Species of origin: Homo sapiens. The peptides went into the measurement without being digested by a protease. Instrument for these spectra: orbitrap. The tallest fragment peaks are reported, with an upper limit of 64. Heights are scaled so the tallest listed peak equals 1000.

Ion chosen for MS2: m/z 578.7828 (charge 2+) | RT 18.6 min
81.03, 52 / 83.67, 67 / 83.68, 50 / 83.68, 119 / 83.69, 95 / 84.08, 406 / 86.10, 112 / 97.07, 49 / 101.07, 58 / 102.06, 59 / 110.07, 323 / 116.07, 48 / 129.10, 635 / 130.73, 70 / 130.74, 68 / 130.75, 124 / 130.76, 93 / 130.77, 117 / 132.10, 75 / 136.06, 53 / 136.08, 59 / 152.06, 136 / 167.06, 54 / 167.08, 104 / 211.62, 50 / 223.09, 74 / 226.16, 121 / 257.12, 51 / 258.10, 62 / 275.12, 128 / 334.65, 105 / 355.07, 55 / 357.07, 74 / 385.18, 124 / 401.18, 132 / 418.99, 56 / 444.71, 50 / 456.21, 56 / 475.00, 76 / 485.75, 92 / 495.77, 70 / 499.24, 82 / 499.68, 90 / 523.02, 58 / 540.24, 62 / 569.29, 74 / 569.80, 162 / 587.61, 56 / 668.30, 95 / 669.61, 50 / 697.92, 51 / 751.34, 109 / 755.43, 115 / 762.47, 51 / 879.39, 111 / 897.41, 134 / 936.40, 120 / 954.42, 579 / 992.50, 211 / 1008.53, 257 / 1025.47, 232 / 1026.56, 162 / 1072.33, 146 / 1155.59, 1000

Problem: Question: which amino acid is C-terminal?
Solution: Residue: leucine or isoleucine (L/I).

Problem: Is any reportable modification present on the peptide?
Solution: Nope.

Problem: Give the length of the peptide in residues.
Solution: 10 residues long.

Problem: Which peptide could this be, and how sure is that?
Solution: HHQHQTQGAL - 99%

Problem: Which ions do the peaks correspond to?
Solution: 86.10 immonium L/I, 101.07 immonium Q, 110.07 immonium H, 132.10 y1+, 257.12 internal-QGA, 275.12 b2+, 334.65 b5++, 385.18 b6++, 540.24 b4+, 668.30 b5+, 751.34 b6-H2O+, 879.39 b7-H2O+, 897.41 b7+, 954.42 b8+, 1025.47 b9+

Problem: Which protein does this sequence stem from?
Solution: Forkhead box protein O3 (FOXO3, O43524), residues 535 to 544.

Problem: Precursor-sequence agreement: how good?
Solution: The m/z should be 578.7840 in theory, so the error is -2.0 ppm.